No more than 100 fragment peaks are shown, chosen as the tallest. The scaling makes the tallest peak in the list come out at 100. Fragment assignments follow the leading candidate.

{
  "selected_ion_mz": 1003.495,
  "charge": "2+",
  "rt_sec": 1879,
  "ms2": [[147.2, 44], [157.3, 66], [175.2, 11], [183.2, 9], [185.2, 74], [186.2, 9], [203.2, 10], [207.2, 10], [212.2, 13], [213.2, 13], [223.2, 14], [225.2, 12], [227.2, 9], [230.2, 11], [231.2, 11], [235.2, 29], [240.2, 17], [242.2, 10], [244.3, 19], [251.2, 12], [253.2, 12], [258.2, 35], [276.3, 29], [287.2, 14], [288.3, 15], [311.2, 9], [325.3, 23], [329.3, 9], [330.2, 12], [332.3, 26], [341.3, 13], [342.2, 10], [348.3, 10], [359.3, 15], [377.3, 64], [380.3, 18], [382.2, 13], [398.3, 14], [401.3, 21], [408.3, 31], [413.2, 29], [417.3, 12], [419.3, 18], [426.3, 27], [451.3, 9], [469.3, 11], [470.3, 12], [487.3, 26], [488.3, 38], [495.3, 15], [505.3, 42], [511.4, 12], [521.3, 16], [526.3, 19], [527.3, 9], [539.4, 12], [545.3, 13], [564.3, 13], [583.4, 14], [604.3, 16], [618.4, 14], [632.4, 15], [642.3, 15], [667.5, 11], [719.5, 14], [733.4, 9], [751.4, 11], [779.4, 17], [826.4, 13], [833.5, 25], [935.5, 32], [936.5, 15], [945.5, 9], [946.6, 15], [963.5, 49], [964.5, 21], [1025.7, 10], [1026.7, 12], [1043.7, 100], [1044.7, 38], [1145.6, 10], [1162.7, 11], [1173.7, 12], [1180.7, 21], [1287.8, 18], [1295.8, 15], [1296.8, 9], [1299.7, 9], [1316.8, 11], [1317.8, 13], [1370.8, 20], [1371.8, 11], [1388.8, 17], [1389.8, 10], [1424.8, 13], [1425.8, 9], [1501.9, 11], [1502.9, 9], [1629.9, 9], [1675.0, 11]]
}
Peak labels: y1 147.2; a2 157.3; b2 185.2; y2-18 258.2; y2 276.3; b3 332.3; y3-18 359.3; y3 377.3; b4-18 401.3; b4 419.3; y4-18 487.3; y4-17 488.3; y4 505.3; b5-18 564.3; y5 618.4; y6 719.5; b7 826.4; y7 833.5; a8 935.5; b8-18 945.5; y8 946.6; b8 963.5; b8 13C 964.5; y9-18 1025.7; y9-17 1026.7; y9 1043.7; y9 13C 1044.7; a10 1145.6; y10-18 1162.7; b10 1173.7; y10 1180.7; b11 1287.8; y11 1295.8; y11 13C 1296.8; b12-18 1370.8; b12 1388.8; b12 13C 1389.8; y12 1424.8; y12 13C 1425.8; b13 1501.9; b13 13C 1502.9; b14 1629.9; y14 1675.0
Best hit: ALFSYEDHPINTIQTEK
Estimated confidence: almost certain, 99%
Monoisotopic mass: 2004.9793 Da
Cleavages seen: 15 of 16
Source protein: Minor histocompatibility antigen H13 (409870, A0A7M7H0N1)
Location: 345-361
Taxon: Apis mellifera
Measured neutral mass: 2004.975 Da
Order not shown by the fragments: A1-L2

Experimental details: Organism: Apis mellifera. Sample conditions: material: hemocytes; extract: cell-surface tryptic shaving peptides. Cleavage enzyme: trypsin. The mass spectrometer used was Orbitrap Exploris 240, with HCD as the fragmentation method. Fragment tolerance: 0.5 m/z.